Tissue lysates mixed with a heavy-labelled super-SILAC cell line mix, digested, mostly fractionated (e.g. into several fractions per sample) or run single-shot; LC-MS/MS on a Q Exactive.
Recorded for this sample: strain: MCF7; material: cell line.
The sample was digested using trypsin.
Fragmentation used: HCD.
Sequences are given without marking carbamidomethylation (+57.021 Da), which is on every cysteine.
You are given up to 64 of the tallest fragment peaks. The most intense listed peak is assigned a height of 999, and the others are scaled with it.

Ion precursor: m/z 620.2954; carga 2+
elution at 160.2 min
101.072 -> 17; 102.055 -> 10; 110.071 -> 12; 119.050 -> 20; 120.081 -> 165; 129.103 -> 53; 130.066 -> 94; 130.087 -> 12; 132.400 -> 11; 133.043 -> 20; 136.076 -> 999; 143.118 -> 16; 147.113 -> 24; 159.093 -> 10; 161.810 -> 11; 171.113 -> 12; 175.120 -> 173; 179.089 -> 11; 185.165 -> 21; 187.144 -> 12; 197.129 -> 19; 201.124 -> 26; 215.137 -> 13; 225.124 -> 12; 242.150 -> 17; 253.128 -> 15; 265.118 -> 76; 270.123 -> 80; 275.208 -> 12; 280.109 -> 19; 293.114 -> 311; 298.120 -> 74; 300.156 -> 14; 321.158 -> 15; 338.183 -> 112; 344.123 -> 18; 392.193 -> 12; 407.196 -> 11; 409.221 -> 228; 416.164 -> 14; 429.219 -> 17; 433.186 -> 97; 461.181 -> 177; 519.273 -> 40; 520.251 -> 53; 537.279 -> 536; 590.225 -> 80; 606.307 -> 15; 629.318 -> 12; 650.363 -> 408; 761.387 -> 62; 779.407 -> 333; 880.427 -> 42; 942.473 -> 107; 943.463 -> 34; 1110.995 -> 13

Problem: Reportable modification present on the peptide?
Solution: Yes. Modification list: cyclisation to pyroglutamate on the N-terminus.

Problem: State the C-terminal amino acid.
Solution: Arginine, written R.

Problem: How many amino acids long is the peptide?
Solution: 9 residues in total.

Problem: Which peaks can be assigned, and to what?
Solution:
175.120 → y1+
338.183 → y2+
409.221 → y3+
537.279 → y4+
650.363 → y5+
779.407 → y6+
942.473 → y7+
298.120 → b2+
461.181 → b3+
590.225 → b4+
321.158 → y2-NH3+
392.193 → y3-NH3+
519.273 → y4-H2O+
520.251 → y4-NH3+
280.109 → b2-H2O+
270.123 → a2+
433.186 → a3+
242.150 → int(IQ)
265.118 → int(YE-CO)
293.114 → int(YE)
101.072 → imm(Q)
102.055 → imm(E)
136.076 → imm(Y)
159.093 → imm(W)

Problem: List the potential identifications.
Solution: (pyro)-QWYEIQAYR
Probability: 0.99

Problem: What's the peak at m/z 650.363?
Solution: The signal at m/z 650.363 corresponds to y5+, namely the last 5 residues (IQAYR), charge 1+.

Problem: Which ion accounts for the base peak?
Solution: m/z 136.076 is assigned as imm(Y), that is, the immonium ion of tyrosine.

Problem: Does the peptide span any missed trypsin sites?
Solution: No missed cleavages.

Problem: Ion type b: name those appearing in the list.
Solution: b2, b3 and b4.